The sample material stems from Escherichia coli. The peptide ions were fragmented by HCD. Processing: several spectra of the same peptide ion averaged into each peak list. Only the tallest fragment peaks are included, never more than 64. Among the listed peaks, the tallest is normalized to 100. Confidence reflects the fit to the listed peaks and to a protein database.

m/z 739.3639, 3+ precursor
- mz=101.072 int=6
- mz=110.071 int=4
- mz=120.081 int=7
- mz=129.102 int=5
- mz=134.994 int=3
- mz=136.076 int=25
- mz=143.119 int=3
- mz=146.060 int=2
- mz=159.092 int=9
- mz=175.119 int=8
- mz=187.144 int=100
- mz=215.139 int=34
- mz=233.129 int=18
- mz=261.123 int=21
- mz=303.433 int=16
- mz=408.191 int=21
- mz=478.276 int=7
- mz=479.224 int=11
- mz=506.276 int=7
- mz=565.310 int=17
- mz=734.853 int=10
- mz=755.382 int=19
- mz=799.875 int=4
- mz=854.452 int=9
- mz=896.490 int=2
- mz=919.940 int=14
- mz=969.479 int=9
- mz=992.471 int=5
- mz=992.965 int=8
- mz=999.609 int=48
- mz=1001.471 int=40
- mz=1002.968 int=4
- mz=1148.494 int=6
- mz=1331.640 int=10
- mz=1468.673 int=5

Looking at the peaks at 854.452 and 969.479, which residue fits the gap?
The difference is 115.027, which corresponds to aspartate (D), residue mass 115.027.

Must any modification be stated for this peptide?
Yes, the peptide bears oxidation to kynurenine on W14.

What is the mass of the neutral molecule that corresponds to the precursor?
2215.070 Da, calculated as (m/z − 1.00728) × 3.

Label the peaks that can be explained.
175.119 y1+ +R; 478.276 y4+ +GFV; 565.310 y5+ +S; 755.382 y6+ +W(+3.99); 854.452 y7+ +V; 969.479 y8+ +D; 1331.640 y11+ +NFT; 734.853 y12++ +H; 919.940 y16++; 1001.471 y17++ +Y; 215.139 b2+ +TL; 992.471 y17-H2O++; 992.965 y17-NH3++; 187.144 a2+; 110.071 immonium H; 120.081 immonium F; 136.076 immonium Y; 159.092 immonium W

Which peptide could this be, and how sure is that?
TLYGALEHNFTDVW(+3.99)SGFVR, very strong, 99%

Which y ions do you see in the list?
y1, y4, y5, y6, y7, y8, y11, y12, y16 and y17.